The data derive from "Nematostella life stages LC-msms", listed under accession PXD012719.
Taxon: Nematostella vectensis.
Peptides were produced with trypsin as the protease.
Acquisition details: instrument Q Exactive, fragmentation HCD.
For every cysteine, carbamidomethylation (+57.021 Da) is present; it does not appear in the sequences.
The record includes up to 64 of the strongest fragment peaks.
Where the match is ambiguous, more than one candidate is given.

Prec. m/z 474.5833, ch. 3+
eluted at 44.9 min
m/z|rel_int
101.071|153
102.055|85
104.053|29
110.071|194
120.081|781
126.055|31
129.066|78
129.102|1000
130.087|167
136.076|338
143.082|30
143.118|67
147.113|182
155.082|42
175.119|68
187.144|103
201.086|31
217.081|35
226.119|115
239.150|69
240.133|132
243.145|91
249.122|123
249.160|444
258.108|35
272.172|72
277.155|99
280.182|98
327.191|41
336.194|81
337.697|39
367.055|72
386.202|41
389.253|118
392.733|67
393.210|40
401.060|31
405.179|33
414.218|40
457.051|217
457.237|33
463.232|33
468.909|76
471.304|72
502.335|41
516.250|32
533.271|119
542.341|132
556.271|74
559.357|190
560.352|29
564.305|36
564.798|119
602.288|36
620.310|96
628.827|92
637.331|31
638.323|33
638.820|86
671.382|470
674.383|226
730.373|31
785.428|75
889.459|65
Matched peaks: y1 +K = 147.113; y3 +NK = 389.253; y4 +I = 502.335; y5 +G = 559.357; y5++ = 280.182; y6 +D = 674.383; y6++ = 337.697; b3 +KQE = 386.202; b4 +F = 533.271; b5 +S = 620.310; b11++ = 638.323; y1-H2O = 129.102; y1-NH3 = 130.087; y7-NH3 = 785.428; y7-NH3++ = 393.210; y11-NH3++ = 638.820; b2-H2O = 239.150; b2-NH3 = 240.133; b2-H2O++ = 120.081; b4-NH3 = 516.250; b5-H2O = 602.288; precursor-NH3+++ = 468.909; int. QEF = 405.179; imm(Q) = 101.071; imm(E) = 102.055
Ranking:
- KQEFSQDGINKK (prob. 0.99)
Mods: none | Elemental formula: C61H100N18O21 | Calculated monoisotopic mass: 1420.7310 Da | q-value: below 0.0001 | Taxon: Nematostella vectensis | Measured neutral mass: 1420.728 Da